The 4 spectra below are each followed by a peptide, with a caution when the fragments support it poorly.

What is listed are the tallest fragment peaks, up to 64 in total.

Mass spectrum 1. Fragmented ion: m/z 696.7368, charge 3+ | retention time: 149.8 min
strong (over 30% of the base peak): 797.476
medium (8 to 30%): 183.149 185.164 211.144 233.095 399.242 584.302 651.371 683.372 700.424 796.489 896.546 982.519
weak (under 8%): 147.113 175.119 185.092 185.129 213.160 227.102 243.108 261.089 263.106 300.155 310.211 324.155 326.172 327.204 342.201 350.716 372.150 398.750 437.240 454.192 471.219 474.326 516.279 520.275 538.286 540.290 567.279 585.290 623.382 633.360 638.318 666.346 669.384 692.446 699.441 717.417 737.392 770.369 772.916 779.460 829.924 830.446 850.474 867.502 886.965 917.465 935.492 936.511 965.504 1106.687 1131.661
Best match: LVNQEVLADPLVPPQ[Deamidated]LTIK
Probability correct: 95%
Calculated monoisotopic mass: 2087.1878 Da
Error: +0.4 ppm
Matched intensity: 72%
Cleavages seen: 11 of 18
Residues whose order the peaks leave open: L1-V2, Q4-E5, L7-A8, P10-L11, P14-Q15, L16-I18
Ion assignments:
147.113 → y1
474.326 → y4
700.424 → y6
350.716 → y6²⁺
797.476 → y7
399.242 → y7²⁺
896.546 → y8
1106.687 → y10
213.160 → b2
327.204 → b3
584.302 → b5
683.372 → b6
867.502 → b8
982.519 → b9
342.201 → y6-NH3²⁺
779.460 → y7-H2O
567.279 → b5-NH3
666.346 → b6-NH3
850.474 → b8-NH3
185.164 → a2
183.149 → internal-PL-CO
185.129 → internal-LA
211.144 → internal-PL
227.102 → internal-PQ[Deamidated]
243.108 → internal-NQ
300.155 → internal-LAD
310.211 → internal-PLV
324.155 → internal-PPQ[Deamidated]
326.172 → internal-DPL
372.150 → internal-NQE
437.240 → internal-PPQ[Deamidated]L
471.219 → internal-VNQE
538.286 → internal-PPQ[Deamidated]LT
633.360 → internal-PLVPPQ[Deamidated]
651.371 → internal-PPQ[Deamidated]LTI

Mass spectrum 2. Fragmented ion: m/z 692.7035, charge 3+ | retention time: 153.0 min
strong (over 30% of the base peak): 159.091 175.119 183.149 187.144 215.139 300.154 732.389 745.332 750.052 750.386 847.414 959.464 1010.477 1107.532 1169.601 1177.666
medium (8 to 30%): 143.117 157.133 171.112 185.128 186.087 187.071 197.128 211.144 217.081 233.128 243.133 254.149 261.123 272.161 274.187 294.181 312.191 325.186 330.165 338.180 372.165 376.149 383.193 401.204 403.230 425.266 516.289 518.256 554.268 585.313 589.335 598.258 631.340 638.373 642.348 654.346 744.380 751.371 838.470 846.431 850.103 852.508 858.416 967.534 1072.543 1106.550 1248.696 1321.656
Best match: ALSEIAGITLPYDTLDQ[Deamidated]VR
Probability correct: 99%
Calculated monoisotopic mass: 2075.0787 Da
Error: +4.8 ppm
Matched intensity: 35%
Cleavages seen: 14 of 18
Residues whose order the peaks leave open: A1-L2, I5-G7, T9-L10
Ion assignments:
175.119 → y1
274.187 → y2
403.230 → y3
518.256 → y4
631.340 → y5
732.389 → y6
847.414 → y7
1010.477 → y8
1107.532 → y9
554.268 → y9²⁺
1321.656 → y11
185.128 → b2
272.161 → b3
401.204 → b4
642.348 → b7
254.149 → b3-H2O
383.193 → b4-H2O
838.470 → b9-H2O
157.133 → a2
294.181 → internal-TLP-H2O
312.191 → internal-TLP
330.165 → internal-LSE
376.149 → internal-PYD

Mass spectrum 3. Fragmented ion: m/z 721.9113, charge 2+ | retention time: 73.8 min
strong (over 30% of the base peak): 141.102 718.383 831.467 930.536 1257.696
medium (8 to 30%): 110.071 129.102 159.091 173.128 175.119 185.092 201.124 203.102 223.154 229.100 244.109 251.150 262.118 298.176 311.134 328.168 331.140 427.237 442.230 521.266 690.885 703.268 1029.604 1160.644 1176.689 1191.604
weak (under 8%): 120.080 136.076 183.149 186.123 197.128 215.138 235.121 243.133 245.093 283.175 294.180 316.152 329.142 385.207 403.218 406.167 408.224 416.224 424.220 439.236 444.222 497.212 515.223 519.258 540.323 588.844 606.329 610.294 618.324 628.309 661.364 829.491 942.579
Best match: [Carbamidomethyl]-KPMVVLGSSALQR
Probability correct: 50%
Other contenders: K[Carbamidomethyl]PMVVLGSSALQR (40%)
These differ only in where the modification sits.
Ion assignments (top candidate):
175.119 → y1
661.364 → y6
718.383 → y7
831.467 → y8
930.536 → y9
1029.604 → y10
1160.644 → y11
1257.696 → y12
186.123 → b1
283.175 → b2
328.168 → internal-PMV
427.237 → internal-PMVV
540.323 → internal-PMVVL

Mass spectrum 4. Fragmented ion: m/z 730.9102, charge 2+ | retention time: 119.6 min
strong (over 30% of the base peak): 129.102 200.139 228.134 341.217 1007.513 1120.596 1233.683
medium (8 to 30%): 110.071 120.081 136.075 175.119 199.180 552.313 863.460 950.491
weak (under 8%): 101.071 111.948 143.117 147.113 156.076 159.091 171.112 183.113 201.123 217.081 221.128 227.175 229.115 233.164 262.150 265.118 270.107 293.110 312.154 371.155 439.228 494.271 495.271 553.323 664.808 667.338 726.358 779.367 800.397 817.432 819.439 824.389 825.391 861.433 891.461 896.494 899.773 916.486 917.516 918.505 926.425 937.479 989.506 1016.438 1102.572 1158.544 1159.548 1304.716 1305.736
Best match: [Carbamidomethyl]-VALIGSPVDLTYR
Probability correct: 85%
Other contenders: anything else (15%)
Calculated monoisotopic mass: 1459.8035 Da
Error: +1.6 ppm
Matched intensity: 78%
Cleavages seen: 10 of 12
Residues whose order the peaks leave open: P7-V8, T11-Y12
Ion assignments:
175.119 → y1
439.228 → y3
552.313 → y4
667.338 → y5
863.460 → y7
950.491 → y8
1007.513 → y9
1120.596 → y10
1233.683 → y11
1304.716 → y12
228.134 → b2
341.217 → b3
989.506 → y9-H2O
129.102 → a1
200.139 → a2
143.117 → internal-IG-CO
171.112 → internal-IG
199.180 → internal-LI-CO
201.123 → internal-DL-CO
227.175 → internal-LI
229.115 → internal-DL
265.118 → internal-TY
312.154 → internal-PVD
136.075 → imm(Y)

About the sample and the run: The specimen is from Mus musculus. Sample details: genotype: wild type. The protein sample was treated with trypsin for digestion. Instrument: Q Exactive Plus (fragmentation by HCD).